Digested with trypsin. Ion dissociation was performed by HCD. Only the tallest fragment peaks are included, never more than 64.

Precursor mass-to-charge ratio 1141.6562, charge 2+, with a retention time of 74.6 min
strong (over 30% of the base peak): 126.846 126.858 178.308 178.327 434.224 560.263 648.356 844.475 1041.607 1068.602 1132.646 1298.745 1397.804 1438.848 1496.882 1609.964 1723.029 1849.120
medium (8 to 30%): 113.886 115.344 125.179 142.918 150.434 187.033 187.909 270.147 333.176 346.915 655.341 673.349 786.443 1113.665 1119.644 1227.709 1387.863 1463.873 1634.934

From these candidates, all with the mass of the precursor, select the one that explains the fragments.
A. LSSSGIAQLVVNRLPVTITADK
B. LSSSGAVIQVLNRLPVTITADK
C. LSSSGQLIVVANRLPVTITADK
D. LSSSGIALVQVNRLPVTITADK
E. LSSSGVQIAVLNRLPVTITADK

C

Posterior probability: 99%
Fragment annotation:
y12 1298.745
prec-H2O²⁺ 1132.646
y13 1397.804
y14 1496.882
b14 1438.848
y4 434.224
y15 1609.964
y8 844.475
b21²⁺ 1068.602
b18 1849.120
y20²⁺ 1041.607
y16 1723.029
b6 560.263
y6 648.356
b7-H2O 655.341
y11 1227.709
y10 1113.665
b16 1634.934
y3 333.176
b7 673.349
b8 786.443
b3-H2O 270.147